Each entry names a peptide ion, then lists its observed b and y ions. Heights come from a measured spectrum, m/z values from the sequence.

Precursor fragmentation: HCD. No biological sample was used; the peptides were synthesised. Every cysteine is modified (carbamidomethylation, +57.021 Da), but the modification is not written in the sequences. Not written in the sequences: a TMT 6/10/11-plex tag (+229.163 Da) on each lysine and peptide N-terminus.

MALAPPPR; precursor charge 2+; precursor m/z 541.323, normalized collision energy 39
175.119 130 y1
272.172 60 y2
361.211 190 b1
369.224 60 y3
432.248 290 b2
466.277 320 y4
537.314 130 y5
545.332 420 b3
616.369 999 b4
650.398 90 y6
713.422 50 b5
721.436 210 y7

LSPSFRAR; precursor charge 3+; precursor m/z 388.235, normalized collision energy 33
175.119 290 y1
201.632 20 y3^2
246.156 200 y2
275.166 90 y4^2
318.682 10 y5^2
343.254 270 b1
367.209 250 y6^2
410.725 440 y7^2
430.286 999 b2
459.274 170 b6^2
494.793 110 b7^2
549.326 20 y4
614.371 150 b4
636.358 20 y5
733.410 60 y6
761.440 20 b5
820.442 40 y7

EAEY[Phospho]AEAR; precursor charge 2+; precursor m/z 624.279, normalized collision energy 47
175.119 999 y1
246.156 889 y2
359.213 340 b1
375.199 70 y3
430.250 260 b2
446.236 70 y4
559.292 779 b3
689.265 60 y5
802.322 340 b4
873.359 120 b5
889.345 80 y7
1002.402 60 b6

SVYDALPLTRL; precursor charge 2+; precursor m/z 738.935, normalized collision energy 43
288.203 110 y2
317.202 689 b1
389.251 70 y3
416.271 350 b2
502.335 20 y4
579.334 120 b3
599.388 240 y5
673.388 40 b10^2
694.361 999 b4
712.472 50 y6
765.398 709 b5
783.509 490 y7
878.482 350 b6
898.536 60 y8
975.535 10 b7
1061.599 70 y9
1088.619 10 b8
1160.667 50 y10
1189.667 20 b9

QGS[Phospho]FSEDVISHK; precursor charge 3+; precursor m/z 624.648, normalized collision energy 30
120.081 30 immonium F
257.171 430 y2^2
300.687 529 y3^2
357.229 240 y4^2
358.229 80 b1
376.276 689 y1
406.763 220 y5^2
464.277 80 y6^2
513.335 500 y2
528.798 10 y7^2
600.367 999 y3
645.848 30 y9^2
713.451 220 y4
729.317 20 b4
812.519 20 y5
816.349 30 b5
945.392 40 b6
1060.419 230 b7
1159.487 140 b8
1272.571 20 b9

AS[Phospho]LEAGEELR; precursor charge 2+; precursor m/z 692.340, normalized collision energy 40
175.119 999 y1
288.203 899 y2
301.207 370 b1
417.246 210 y3
468.206 30 b2
603.310 90 y5
674.347 360 y6
710.332 70 b4
781.369 30 b5
803.389 120 y7
838.391 20 b6
916.473 130 y8

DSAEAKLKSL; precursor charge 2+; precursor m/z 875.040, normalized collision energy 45
132.102 30 y1
345.197 999 b1
432.229 500 b2
503.266 380 b3
530.806 50 b6^2
559.389 50 y6^2
576.392 330 y3
623.910 40 y7^2
632.309 649 b4
689.476 210 y4
702.945 60 y9^2
703.346 340 b5
765.977 40 b8^2
1060.604 250 b6
1117.771 30 y6
1173.688 70 b7

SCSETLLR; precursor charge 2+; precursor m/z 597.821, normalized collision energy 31
175.119 999 y1
288.203 50 y2
317.202 60 b1
502.335 400 y4
564.265 40 b3
693.307 500 b4
718.409 40 y6
794.355 490 b5
878.440 180 y7
907.439 789 b6
1020.523 589 b7

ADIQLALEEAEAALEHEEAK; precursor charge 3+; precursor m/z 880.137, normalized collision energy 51
301.207 100 b1
376.276 140 y1
416.234 849 b2
447.313 150 y2
529.318 390 b3
576.355 110 y3
657.377 999 b4
705.398 100 y4
770.461 360 b5
841.498 400 b6
954.582 60 b7
1083.625 30 b8
1212.667 10 b9

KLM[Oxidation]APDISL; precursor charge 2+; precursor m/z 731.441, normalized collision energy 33
219.134 67 y2
459.796 135 b4^2
508.322 13 b5^2
544.298 95 y5
565.836 999 b6^2
587.428 54 b1
615.335 27 y6
622.378 338 b7^2
665.894 243 b8^2
847.548 40 b3
918.585 54 b4
1130.664 27 b6
1243.748 27 b7

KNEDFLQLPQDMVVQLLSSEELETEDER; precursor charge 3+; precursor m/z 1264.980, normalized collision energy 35
175.119 90 y1
304.162 350 y2
415.760 20 b3^2
419.188 60 y3
473.274 280 b4^2
546.808 170 b5^2
548.231 30 y4
587.428 50 b1
603.350 280 b6^2
649.279 100 y5
667.379 999 b7^2
723.922 480 b8^2
778.321 70 y6
830.514 30 b3
836.477 40 b10^2
891.405 90 y7
893.991 380 b11^2
945.541 230 b4
959.511 220 b12^2
1009.045 170 b13^2
1020.448 100 y8
1058.579 100 b14^2
1092.609 110 b5
1122.609 80 b15^2
1149.491 60 y9
1179.151 30 b16^2
1205.693 190 b6
1236.523 160 y10
1323.555 410 y11
1333.752 430 b7
1436.639 270 y12
1446.836 470 b8
1549.723 160 y13
1677.781 130 y14
1776.850 110 y15
1875.918 30 y16

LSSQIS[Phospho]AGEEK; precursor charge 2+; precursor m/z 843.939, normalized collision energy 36
343.254 699 b1
376.276 999 y1
430.286 370 b2
505.318 310 y2
517.318 230 b3
634.361 90 y3
645.377 599 b4
691.382 340 y4
758.461 270 b5
762.419 330 y5